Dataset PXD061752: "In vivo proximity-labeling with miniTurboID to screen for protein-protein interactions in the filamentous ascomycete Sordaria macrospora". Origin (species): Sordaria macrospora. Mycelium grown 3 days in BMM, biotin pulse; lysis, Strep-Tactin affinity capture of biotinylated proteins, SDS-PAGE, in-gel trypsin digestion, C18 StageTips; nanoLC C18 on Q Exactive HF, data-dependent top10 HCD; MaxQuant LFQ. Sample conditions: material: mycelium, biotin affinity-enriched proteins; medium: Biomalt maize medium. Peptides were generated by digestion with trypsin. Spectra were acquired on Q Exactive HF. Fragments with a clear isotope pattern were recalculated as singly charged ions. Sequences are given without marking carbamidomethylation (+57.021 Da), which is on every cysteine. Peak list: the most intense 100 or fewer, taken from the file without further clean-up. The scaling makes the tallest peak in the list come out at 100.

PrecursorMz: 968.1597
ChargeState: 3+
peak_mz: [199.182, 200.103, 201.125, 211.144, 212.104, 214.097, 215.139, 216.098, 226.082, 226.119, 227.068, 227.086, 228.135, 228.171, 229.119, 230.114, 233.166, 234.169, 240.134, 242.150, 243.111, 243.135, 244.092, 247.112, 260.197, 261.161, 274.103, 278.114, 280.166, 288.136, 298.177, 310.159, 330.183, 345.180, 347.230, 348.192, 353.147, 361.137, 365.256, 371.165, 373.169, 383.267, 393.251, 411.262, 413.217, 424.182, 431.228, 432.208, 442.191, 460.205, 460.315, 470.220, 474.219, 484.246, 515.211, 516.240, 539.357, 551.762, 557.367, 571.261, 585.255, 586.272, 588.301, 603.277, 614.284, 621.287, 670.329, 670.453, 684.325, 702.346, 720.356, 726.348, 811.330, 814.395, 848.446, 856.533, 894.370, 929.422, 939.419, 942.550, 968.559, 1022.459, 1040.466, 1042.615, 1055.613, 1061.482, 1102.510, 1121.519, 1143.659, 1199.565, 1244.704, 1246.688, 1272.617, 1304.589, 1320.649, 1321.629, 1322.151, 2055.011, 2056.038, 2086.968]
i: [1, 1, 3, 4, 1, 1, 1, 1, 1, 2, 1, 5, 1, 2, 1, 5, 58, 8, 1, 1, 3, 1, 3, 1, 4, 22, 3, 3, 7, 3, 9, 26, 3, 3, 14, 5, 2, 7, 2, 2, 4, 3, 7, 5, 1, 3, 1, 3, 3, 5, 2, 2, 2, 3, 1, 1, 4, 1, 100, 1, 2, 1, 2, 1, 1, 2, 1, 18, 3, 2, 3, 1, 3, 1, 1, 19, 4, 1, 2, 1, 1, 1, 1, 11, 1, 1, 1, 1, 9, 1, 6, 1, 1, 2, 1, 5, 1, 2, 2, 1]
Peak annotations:
- y2, 260.197
- y3, 347.230
- y4, 460.315
- y5, 557.367
- y6, 670.453
- y7, 856.533
- y8, 1042.615
- y9, 1143.659
- y10, 1244.704
- y15, 2055.011
- b2, 261.161
- b3, 348.192
- b6, 621.287
- b7, 720.356
- b8, 848.446
- b12, 1304.589
- b21^2+, 1322.151
- y5-H2O, 539.357
- b3-H2O, 330.183
- b4-H2O, 431.228
- b6-H2O, 603.277
- b7-H2O, 702.346
- a2, 233.166
- LS internal, 201.125
- IP internal, 211.144
- VK internal, 228.171
- TGD internal, 274.103
- PLS-H2O internal, 280.166
- TW internal, 288.136
- PLS internal, 298.177
- STGD internal, 361.137
- WW internal, 373.169
- IPLS internal, 411.262
- PEDDK[Biotin] internal, 811.330
- a2 M+1, 234.169
Best candidate: FLSTGDVKPEDDK[Biotin]TTWWIPLSLK
Estimated confidence: 90%
Bonds covered: 15 of 22
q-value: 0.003
Taxon: Sordaria macrospora
Observed mass: 2901.457 Da
Residues the ladder does not order: F1-L2, T4-D6, P9-D12, L22-K23